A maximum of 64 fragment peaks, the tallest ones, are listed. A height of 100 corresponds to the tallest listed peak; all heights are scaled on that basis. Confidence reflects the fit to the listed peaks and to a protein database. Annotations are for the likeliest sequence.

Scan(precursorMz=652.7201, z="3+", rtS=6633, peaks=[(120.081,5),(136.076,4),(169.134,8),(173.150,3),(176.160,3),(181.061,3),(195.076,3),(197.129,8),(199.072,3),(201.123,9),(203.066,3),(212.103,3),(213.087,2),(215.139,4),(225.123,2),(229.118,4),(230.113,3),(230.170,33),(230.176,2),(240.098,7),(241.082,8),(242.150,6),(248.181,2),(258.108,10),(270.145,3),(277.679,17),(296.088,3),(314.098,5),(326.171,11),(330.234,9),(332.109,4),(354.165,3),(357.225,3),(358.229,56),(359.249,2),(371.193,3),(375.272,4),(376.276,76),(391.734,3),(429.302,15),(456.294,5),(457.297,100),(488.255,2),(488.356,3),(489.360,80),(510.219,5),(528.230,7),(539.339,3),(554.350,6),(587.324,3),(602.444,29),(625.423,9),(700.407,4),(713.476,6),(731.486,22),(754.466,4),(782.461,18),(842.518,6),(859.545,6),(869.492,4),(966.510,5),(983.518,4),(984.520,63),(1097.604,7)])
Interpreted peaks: 169.134 (int. VP-CO), 197.129 (int. VP), 201.123 (int. VE-CO), 203.066 (int. SD), 229.118 (int. VE), 230.113 (int. QE-CO), 230.170 (tag ion), 240.098 (int. QE-H2O), 242.150 (int. LQ), 258.108 (int. QE), 314.098 (int. ESD-H2O), 326.171 (int. PVE), 330.234 (a1), 332.109 (int. ESD), 358.229 (b1), 359.249 (y1-NH3), 371.193 (int. LQE), 376.276 (y1), 429.302 (a2), 457.297 (b2), 489.360 (y2), 528.230 (int. PVESD), 554.350 (b3), 602.444 (y3), 713.476 (y4-H2O), 731.486 (y4), 754.466 (a5), 782.461 (b5), 842.518 (y5-NH3), 859.545 (y5), 869.492 (b6), 966.510 (b7-H2O), 984.520 (b7), 1097.604 (b8)
Rank 1: (tmt)-QVPVESDLQEIIK(tmt) (confidence 99%)
Modifications: a TMT 6/10/11-plex tag on the N-terminus and a TMT 6/10/11-plex tag on K13 | Bonds covered: 11 of 12 | Order taken from the database: V4-E5

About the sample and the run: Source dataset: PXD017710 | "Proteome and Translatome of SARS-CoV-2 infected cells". Taxon: Homo sapiens. Recorded for this sample: run type: fraction series; material: cells; fraction: 3. Digested with trypsin. Spectra were acquired by HCD fragmentation; the instrument was Q Exactive HF.